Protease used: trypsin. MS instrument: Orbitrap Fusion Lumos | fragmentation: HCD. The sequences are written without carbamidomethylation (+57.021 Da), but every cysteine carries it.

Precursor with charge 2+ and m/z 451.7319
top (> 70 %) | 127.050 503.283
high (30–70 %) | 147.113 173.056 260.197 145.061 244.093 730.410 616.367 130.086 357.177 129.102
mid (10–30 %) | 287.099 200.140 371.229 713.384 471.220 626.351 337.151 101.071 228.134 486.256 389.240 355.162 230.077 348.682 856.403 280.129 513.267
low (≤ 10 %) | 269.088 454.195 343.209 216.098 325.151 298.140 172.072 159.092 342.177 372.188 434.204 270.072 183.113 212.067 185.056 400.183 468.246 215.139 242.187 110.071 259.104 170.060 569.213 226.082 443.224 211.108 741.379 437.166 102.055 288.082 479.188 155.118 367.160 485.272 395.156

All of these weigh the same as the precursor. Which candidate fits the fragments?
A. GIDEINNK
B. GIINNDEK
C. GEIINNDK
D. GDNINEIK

Pick D, GDNINEIK. Matching b and y ions: 1 for A, 1 for B, 1 for C and 9 for D.

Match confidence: 99%
Annotation:
| m/z | ion |
|---|---|
| 102.055 | E immonium |
| 129.102 | y1-H2O |
| 130.086 | y1-NH3 |
| 145.061 | a2 |
| 147.113 | y1 |
| 173.056 | b2 |
| 200.140 | internal NI-CO |
| 216.098 | internal NE-CO |
| 226.082 | internal NE-H2O |
| 228.134 | internal NI |
| 230.077 | internal DN |
| 242.187 | y2-H2O |
| 244.093 | internal NE |
| 259.104 | a3 |
| 260.197 | y2 |
| 269.088 | b3-H2O |
| 270.072 | b3-NH3 |
| 287.099 | b3 |
| 342.177 | internal NIN |
| 357.177 | internal INE |
| 371.229 | y3-H2O |
| 372.188 | a4 |
| 389.240 | y3 |
| 400.183 | b4 |
| 443.224 | parent-NH3^2 |
| 471.220 | internal NINE |
| 485.272 | y4-H2O |
| 486.256 | y4-NH3 |
| 503.283 | y4 |
| 616.367 | y5 |
| 713.384 | y6-NH3 |
| 730.410 | y6 |